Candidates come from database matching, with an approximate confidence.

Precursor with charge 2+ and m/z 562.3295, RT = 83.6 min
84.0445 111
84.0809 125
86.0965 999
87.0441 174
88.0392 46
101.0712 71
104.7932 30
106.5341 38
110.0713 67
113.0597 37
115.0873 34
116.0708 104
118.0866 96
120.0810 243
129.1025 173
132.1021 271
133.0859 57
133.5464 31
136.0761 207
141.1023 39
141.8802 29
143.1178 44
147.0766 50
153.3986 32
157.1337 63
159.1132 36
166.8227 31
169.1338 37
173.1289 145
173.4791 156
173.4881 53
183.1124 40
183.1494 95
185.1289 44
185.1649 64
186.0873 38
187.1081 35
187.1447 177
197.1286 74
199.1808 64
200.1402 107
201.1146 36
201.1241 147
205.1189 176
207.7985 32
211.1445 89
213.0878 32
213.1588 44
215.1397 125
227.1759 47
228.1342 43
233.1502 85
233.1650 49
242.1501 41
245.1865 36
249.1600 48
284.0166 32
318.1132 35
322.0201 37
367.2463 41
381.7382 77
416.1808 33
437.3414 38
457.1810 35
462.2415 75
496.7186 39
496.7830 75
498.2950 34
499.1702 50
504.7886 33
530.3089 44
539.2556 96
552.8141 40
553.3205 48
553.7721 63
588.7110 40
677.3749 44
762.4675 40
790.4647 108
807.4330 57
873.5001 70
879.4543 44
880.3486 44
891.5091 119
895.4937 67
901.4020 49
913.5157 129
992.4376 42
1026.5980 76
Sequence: PLYRFITTI
Match probability: 99%
PTMs: none | Elemental formula: C55H86N12O13 | Precursor error: +0.6 ppm | Intensity explained: 40% | Backbone bonds with an ion: 7 of 8 | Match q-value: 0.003 | Neutral mass: 1122.644 Da
Peak labels: imm(L/I) = 86.0965 | imm(F) = 120.0810 | y1 = 132.1021 | imm(Y) = 136.0761 | a2 = 183.1494 | b2 = 211.1445 | y2-H2O = 215.1397 | y2 = 233.1502 | b8++ = 496.7830 | b4 = 530.3089 | prec-H2O++ = 553.3205 | b5 = 677.3749 | a6 = 762.4675 | b6 = 790.4647 | b7-H2O = 873.5001 | b7 = 891.5091 | y7 = 913.5157 | y8 = 1026.5980

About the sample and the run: Source organism: Homo sapiens. The sample: run type: fraction series; strain: SK-N-MC expressing HLA-A*02:01; material: cells; health: Ewing sarcoma; treatment: interferon gamma; dose: 100 IU/mL; time: 24 h; extract: HLA class I peptides (bb7.2 immunoprecipitation); fraction: 2. No protease digestion was performed before the peptides were measured. Data were collected with HCD fragmentation on Orbitrap Fusion.